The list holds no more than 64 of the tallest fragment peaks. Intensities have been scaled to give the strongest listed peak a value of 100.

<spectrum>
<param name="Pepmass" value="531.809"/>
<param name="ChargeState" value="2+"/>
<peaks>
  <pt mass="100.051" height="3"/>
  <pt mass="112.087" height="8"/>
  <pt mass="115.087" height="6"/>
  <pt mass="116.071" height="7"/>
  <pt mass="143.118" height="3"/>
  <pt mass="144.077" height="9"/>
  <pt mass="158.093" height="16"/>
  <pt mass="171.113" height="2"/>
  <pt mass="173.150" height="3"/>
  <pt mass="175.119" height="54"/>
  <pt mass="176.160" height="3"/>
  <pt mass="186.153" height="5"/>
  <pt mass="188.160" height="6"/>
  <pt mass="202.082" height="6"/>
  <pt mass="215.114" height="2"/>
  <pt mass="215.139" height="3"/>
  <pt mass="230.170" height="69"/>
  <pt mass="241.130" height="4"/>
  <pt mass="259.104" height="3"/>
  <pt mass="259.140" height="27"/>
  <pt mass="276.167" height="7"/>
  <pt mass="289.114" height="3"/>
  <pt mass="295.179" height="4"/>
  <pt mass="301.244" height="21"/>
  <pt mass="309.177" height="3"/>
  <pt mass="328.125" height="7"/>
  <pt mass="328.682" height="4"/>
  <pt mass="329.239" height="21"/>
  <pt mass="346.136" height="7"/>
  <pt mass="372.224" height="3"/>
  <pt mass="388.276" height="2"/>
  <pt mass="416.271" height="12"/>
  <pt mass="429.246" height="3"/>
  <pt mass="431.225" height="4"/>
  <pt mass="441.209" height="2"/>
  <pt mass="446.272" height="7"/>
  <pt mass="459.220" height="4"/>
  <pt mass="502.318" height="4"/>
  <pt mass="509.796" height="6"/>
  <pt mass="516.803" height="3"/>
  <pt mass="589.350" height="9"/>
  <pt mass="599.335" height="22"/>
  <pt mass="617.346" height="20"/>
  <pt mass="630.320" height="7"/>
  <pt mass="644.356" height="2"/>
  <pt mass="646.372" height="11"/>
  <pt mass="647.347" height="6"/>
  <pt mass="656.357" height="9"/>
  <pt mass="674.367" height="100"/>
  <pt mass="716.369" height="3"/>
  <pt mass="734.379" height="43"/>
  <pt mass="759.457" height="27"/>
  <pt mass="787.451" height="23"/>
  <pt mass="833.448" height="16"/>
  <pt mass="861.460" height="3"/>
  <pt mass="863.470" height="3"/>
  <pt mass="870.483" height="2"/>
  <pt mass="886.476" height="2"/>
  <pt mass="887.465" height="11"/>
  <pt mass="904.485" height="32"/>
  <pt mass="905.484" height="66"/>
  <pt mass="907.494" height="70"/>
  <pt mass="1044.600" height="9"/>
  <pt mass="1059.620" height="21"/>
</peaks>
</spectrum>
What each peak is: 175.119 is y1; 276.167 is y2; 446.272 is y4; 647.347 is y6; 734.379 is y7; 329.239 is b1; 416.271 is b2; 617.346 is b4; 674.367 is b5; 787.451 is b6; 158.093 is y1-17; 259.140 is y2-17; 372.224 is y3-17; 429.246 is y4-17; 630.320 is y6-17; 716.369 is y7-18; 599.335 is b4-18; 656.357 is b5-18; 870.483 is b7-18; 301.244 is a1; 388.276 is a2; 502.318 is a3; 589.350 is a4; 646.372 is a5; 759.457 is a6; 143.118 is internal GI-28; 171.113 is internal GI; 202.082 is internal SN; 215.139 is internal IT; 259.104 is internal NSG; 289.114 is internal SNS; 346.136 is internal SNSG; 112.087 is R-17 immonium; 230.170 is cleaved tag
Assignment: [TMT6plex]-VSNSGITR
Match probability: 0.99
Molecular formula: C41[13C]4H80N13[15N]O15; Intensity explained: 64%; Order taken from the database: N3-S4

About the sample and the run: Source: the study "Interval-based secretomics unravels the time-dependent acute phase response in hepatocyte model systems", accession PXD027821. Sample species: Homo sapiens. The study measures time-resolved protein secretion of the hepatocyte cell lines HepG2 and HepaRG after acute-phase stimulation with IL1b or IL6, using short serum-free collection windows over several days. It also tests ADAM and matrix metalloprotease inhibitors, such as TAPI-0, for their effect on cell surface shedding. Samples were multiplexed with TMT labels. Experimental condition: material: secretome (cell culture supernatant). Digestion enzyme: trypsin. The mass spectrometer was Q Exactive.